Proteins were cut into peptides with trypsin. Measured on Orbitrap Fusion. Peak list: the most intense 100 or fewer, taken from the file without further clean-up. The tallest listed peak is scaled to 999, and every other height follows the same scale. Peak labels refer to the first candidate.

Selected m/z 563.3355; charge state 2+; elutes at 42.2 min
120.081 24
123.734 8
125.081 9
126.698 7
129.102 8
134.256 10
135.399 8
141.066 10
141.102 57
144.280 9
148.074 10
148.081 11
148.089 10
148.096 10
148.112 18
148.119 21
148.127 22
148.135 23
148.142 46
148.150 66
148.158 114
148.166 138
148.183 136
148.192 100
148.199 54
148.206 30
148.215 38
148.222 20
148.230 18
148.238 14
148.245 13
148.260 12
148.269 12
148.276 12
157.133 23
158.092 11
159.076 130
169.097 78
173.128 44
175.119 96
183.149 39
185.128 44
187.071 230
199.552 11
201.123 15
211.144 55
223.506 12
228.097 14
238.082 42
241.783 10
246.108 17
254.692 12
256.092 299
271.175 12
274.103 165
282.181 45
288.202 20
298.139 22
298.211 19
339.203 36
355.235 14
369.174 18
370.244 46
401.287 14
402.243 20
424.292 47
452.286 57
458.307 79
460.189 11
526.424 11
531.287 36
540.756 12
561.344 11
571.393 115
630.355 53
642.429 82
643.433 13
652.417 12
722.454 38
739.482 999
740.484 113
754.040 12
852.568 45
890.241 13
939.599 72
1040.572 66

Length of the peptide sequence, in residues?
It has 11 residues.

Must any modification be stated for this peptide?
No, nothing to report.

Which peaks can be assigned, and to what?
175.119: y1 +R
288.202: y2 +L
401.287: y3 +L
458.307: y4 +G
571.393: y5 +L
642.429: y6 +A
739.482: y7 +P
370.244: y7++
852.568: y8 +L
939.599: y9 +S
187.071: b2 +DA
274.103: b3 +S
158.092: y1-NH3
271.175: y2-NH3
722.454: y7-NH3
256.092: b3-H2O
369.174: b4-H2O
159.076: a2
246.108: a3
141.102: int(PA-CO)
157.133: int(AL-CO)
169.097: int(PA)
173.128: int(SL-CO)
183.149: int(LP-CO)
185.128: int(AL)
201.123: int(SL)
211.144: int(LP)
282.181: int(LPA)
339.203: int(PALG)
355.235: int(ALGL)
452.286: int(PALGL)
643.433: y6 isotope
740.484: y7 isotope

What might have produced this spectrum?
#1 DASLPALGLLR 99%

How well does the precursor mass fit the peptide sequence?
Calculated m/z 563.3350 implies an error of +1.0 ppm.

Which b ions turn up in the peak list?
b2 and b3.

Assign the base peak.
The ion y7 accounts for m/z 739.482: the last 7 residues (PALGLLR), charge 1+.

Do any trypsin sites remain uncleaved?
Missed cleavages: none.